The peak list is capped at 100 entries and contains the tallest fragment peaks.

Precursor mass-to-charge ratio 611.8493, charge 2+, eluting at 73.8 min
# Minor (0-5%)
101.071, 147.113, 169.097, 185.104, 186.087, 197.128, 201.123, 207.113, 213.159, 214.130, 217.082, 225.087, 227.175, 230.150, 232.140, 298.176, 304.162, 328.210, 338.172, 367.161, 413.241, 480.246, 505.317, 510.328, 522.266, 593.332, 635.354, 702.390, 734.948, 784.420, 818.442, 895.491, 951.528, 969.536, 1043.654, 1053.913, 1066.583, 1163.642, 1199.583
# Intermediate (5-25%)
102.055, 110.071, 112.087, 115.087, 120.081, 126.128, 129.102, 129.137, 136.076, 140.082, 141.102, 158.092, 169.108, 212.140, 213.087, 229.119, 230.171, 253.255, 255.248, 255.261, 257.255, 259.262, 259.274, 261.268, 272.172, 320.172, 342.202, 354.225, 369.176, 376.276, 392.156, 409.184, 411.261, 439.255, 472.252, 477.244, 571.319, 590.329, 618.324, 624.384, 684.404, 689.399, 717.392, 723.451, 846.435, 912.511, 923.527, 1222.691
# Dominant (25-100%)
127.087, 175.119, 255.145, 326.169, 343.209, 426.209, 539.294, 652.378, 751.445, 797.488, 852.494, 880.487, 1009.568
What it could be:
1. [Carbamidomethyl]-RPDILVEAPR (confidence 0.90)
Modifications: carbamidomethylation on the N-terminus; Chemical formula: C53H91N17O16; Theoretical neutral mass: 1221.6830 Da; Intensity explained: 61%; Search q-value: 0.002; Order taken from the database: none
Identified fragments:
175.119 → y1 +R
272.172 → y2 +P
343.209 → y3 +A
472.252 → y4 +E
571.319 → y5 +V
684.404 → y6 +L
797.488 → y7 +I
912.511 → y8 +D
1009.568 → y9 +P
214.130 → b1 +[Carbamidomethyl]-R
426.209 → b3 +PD
539.294 → b4 +I
652.378 → b5 +L
751.445 → b6 +V
880.487 → b7 +E
951.528 → b8 +A
158.092 → y1-NH3
255.145 → y2-NH3
895.491 → y8-NH3
409.184 → b3-NH3
522.266 → b4-NH3
635.354 → b5-NH3
624.384 → a5
723.451 → a6
852.494 → a7
923.527 → a8
1222.691 → p
141.102 → int. AP-CO
169.097 → int. AP
201.123 → int. DI-CO
213.087 → int. PD
213.159 → int. LV
227.175 → int. IL
229.119 → int. DI
326.169 → int. PDI
342.202 → int. DIL
413.241 → int. LVEA
439.255 → int. PDIL
102.055 → Imm-E
112.087 → Imm-R-NH3

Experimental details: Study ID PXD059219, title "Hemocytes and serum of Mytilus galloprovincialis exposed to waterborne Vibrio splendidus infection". Sampled organism(s): Mytilus galloprovincialis. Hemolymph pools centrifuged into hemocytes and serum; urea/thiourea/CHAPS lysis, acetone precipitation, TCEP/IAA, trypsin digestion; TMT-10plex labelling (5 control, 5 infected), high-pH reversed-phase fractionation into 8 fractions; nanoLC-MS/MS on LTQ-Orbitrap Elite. Recorded for this sample: run type: fraction series; material: hemocytes; tmt mix: 5 control and 5 Vibrio splendidus infected pools; fraction: high pH fraction 1. Digestion of the proteins employed trypsin. The mass spectrometer used for acquisition was LTQ Orbitrap Elite.